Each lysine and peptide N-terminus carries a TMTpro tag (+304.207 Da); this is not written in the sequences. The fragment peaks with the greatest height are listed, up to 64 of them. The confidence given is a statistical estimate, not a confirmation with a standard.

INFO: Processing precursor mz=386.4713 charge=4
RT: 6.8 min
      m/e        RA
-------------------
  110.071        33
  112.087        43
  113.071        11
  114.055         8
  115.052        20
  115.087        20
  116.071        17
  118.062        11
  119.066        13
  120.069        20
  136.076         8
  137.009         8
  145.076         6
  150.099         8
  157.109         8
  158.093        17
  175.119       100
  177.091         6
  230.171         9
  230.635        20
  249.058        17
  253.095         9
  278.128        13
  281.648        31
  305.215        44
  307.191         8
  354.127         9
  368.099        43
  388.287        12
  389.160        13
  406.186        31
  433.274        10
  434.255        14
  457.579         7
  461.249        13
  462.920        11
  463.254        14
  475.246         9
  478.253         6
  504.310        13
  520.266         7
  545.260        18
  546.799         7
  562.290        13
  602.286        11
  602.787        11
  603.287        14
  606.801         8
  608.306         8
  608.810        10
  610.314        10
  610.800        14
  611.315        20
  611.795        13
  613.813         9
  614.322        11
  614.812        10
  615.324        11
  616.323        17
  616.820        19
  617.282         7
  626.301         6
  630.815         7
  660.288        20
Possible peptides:
1. EKDRQCR [0.99]
PTMs: only the fixed ones | Theoretical neutral mass: 1541.8593 Da | Intensity explained: 37% | Bonds covered: 5 of 6 | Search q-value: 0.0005 | Organism: Homo sapiens | Observed mass: 1541.856 Da
Ion assignments: immonium R-NH3 112.087 | y1-H2O 157.109 | y1-NH3 158.093 | y1 175.119 | y2 278.128 | y4^2 281.648 | cleaved tag 305.215 | y3-NH3 389.160 | y3 406.186 | b1 434.255 | y4-NH3 545.260 | y6-NH3^2 546.799 | y4 562.290 | y5-NH3 660.288

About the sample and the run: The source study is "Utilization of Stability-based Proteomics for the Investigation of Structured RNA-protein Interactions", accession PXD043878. The sample is from Homo sapiens. Sample details: strain: LNCaP; material: nuclear lysate. The digestion used trypsin. MS2 spectra: HCD, acquired on Orbitrap Exploris 480.